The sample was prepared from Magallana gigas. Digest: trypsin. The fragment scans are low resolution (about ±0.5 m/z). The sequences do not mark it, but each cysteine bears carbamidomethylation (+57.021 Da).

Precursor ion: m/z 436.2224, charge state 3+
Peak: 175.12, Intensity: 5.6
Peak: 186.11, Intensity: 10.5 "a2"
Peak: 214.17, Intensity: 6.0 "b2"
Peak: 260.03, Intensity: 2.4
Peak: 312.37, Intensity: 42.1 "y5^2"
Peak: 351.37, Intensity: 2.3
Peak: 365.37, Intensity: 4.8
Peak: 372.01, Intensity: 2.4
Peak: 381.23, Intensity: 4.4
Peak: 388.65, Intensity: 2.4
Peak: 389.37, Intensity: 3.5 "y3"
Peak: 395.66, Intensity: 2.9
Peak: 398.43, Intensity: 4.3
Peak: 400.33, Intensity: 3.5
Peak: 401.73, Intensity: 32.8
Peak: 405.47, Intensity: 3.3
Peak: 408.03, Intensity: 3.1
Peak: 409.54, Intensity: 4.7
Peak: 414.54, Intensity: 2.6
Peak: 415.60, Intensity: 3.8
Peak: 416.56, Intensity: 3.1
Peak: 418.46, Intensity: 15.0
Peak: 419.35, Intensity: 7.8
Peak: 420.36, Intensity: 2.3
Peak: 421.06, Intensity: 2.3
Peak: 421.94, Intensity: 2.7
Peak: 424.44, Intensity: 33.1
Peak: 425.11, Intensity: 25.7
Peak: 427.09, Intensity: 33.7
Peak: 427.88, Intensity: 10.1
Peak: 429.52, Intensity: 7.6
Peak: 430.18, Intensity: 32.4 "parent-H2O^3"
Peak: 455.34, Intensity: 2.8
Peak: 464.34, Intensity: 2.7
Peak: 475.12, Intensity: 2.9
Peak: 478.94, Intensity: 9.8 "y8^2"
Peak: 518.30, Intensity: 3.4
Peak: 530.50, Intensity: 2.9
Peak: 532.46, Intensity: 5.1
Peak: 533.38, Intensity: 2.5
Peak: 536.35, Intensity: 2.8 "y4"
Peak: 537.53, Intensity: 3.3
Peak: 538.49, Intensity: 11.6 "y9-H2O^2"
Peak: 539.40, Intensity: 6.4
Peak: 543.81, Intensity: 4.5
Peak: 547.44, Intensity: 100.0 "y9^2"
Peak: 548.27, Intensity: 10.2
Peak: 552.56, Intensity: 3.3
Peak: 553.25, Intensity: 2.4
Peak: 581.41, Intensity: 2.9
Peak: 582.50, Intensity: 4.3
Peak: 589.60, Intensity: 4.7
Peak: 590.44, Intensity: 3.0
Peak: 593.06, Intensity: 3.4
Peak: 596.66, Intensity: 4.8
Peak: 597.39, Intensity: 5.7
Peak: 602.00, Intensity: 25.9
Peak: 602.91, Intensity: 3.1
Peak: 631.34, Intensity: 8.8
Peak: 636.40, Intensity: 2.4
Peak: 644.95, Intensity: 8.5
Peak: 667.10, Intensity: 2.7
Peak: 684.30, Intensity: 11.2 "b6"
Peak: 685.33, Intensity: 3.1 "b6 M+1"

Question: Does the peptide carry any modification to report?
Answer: No reportable modification.

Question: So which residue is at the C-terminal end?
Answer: The residue is lysine (K).

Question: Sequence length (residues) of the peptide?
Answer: The peptide is 11 residues long.

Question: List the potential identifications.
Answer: NVHFADSFNKK
Reliability: 99%

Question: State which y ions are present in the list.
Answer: y3, y4, y5, y8 and y9.

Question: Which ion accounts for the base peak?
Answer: At m/z 547.44 the ion is y9^2, which denotes the last 9 residues (HFADSFNKK), charge 2+.

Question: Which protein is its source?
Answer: Calnexin (A0A8W8L8I4), residues 109 to 119 (shared; other genes: 8).

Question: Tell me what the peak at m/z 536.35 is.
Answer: m/z 536.35 is due to y4, that is, the last 4 residues (FNKK), charge 1+.